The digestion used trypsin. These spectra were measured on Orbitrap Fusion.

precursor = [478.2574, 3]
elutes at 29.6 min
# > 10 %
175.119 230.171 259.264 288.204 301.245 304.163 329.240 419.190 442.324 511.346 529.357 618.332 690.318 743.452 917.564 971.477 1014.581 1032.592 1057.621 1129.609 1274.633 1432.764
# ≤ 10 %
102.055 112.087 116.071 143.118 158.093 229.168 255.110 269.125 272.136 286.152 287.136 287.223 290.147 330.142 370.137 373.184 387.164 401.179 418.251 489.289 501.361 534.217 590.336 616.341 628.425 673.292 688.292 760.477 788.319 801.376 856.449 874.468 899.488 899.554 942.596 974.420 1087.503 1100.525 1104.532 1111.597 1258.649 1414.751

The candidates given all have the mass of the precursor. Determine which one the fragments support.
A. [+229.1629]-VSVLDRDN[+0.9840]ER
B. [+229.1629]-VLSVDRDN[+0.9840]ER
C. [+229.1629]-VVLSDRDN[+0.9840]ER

Answer: B

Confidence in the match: 0.99
Marked peaks: 102.06 [Imm-E] | 112.09 [Imm-R-NH3] | 158.09 [y1-NH3] | 175.12 [y1] | 230.17 [tag ion] | 272.14 [internal DR] | 286.15 [y2-H2O] | 287.14 [y2-NH3] | 301.25 [a1] | 304.16 [y2] | 329.24 [b1] | 387.16 [internal DRD] | 401.18 [y3-H2O] | 419.19 [y3] | 442.32 [b2] | 501.36 [a3] | 511.35 [b3-H2O] | 529.36 [b3] | 534.22 [y4] | 628.43 [b4] | 673.29 [y5-NH3] | 690.32 [y5] | 743.45 [b5] | 788.32 [y6-NH3] | 899.55 [b6] | 974.42 [y8-NH3] | 1014.58 [b7] | 1087.50 [y9-NH3] | 1104.53 [y9] | 1111.60 [b8-H2O] | 1129.61 [b8] | 1258.65 [b9] | 1432.76 [precursor]